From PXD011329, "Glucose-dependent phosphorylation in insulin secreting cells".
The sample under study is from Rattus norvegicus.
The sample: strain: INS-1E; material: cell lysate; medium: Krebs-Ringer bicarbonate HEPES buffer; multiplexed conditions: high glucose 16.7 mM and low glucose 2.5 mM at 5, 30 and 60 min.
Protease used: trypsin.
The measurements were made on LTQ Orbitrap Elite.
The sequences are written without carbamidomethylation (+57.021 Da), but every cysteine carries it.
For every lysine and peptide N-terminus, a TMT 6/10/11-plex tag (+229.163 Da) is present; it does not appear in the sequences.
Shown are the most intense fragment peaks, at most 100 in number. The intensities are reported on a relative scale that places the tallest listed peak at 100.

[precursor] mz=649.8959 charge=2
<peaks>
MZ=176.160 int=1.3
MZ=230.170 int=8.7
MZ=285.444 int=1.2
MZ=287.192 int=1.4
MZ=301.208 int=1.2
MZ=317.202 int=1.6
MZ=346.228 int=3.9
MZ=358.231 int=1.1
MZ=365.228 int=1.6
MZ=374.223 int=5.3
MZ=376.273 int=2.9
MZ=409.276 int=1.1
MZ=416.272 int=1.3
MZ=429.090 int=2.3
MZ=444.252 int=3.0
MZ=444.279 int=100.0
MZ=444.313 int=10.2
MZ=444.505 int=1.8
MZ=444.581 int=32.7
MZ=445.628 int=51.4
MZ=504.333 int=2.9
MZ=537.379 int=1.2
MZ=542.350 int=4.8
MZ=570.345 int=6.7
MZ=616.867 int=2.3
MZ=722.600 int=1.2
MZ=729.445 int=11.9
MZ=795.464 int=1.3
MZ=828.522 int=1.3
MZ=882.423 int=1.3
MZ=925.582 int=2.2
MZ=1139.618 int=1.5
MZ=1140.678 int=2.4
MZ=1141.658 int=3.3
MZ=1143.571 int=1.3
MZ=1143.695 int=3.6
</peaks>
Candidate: GSPVPQGAK (good)
Mods: only the fixed ones
Explained intensity: 19%
Bonds covered: 6 of 8
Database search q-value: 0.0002
Measured neutral mass: 1297.777 Da
Interpreted peaks: cleaved tag (230.170) | b1 (287.192) | a2 (346.228) | y5++ (365.228) | b2 (374.223) | y1 (376.273) | y3 (504.333) | a4 (542.350) | b4 (570.345) | y5 (729.445) | b6 (795.464) | y6 (828.522) | y7 (925.582)